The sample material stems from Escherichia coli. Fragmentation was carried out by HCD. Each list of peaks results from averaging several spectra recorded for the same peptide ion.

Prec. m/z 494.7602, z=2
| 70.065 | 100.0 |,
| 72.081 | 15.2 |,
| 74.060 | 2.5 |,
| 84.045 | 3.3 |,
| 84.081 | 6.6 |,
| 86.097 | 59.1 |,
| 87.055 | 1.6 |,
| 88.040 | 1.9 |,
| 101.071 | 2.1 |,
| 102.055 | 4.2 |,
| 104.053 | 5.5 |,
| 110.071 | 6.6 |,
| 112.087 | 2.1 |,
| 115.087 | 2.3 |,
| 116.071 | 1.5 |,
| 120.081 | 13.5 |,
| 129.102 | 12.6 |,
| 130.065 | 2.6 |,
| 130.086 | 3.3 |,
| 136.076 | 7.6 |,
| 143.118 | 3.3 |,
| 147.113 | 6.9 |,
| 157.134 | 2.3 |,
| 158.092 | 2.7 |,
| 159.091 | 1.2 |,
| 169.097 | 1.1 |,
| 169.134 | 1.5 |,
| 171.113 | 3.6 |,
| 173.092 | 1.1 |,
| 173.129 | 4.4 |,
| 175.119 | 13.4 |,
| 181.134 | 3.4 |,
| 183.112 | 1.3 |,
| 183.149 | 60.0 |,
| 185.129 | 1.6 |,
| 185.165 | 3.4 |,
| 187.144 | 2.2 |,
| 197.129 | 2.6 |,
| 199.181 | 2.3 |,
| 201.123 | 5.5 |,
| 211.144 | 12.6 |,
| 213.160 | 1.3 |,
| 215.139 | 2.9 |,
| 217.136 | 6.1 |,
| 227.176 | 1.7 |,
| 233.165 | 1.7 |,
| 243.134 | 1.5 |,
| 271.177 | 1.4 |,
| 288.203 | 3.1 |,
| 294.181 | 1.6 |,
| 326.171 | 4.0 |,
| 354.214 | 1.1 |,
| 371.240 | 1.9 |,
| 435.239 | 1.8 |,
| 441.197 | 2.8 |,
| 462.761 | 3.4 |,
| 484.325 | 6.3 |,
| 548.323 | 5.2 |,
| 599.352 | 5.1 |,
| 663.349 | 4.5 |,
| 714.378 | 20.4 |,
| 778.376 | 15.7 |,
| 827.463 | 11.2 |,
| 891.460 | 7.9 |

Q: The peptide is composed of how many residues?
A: Length: 8 residues.

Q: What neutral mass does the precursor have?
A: Result 987.506 Da; calc: (m/z − 1.00728) × 2.

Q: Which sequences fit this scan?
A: PLDDIM(ox)LR
Conf.: 0.99

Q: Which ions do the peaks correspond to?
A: 70.065 (imm. P), 183.149 (a2), 86.097 (imm. L/I), 714.378 (y6-CH4SO), 778.376 (y6), 175.119 (y1), 211.144 (b2), 827.463 (y7-CH4SO), 891.460 (y7), 484.325 (y4-CH4SO), 104.053 (imm. M), 548.323 (y4), 599.352 (y5-CH4SO), 663.349 (y5), 326.171 (b3), 462.761 (precursor-CH4SO^2), 288.203 (y2), 441.197 (b4), 158.092 (y1-NH3), 112.087 (imm. R-NH3), 371.240 (y3-CH4SO), 88.040 (imm. D), 435.239 (y3), 271.177 (y2-NH3)

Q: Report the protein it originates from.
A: Magnesium-transporting ATPase, P-type 1 (mgtA, P0ABB8), residues 489 to 496.

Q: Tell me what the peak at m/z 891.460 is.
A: You are looking at y7 at m/z 891.460, which corresponds to the last 7 residues (LDDIMLR), charge 1+.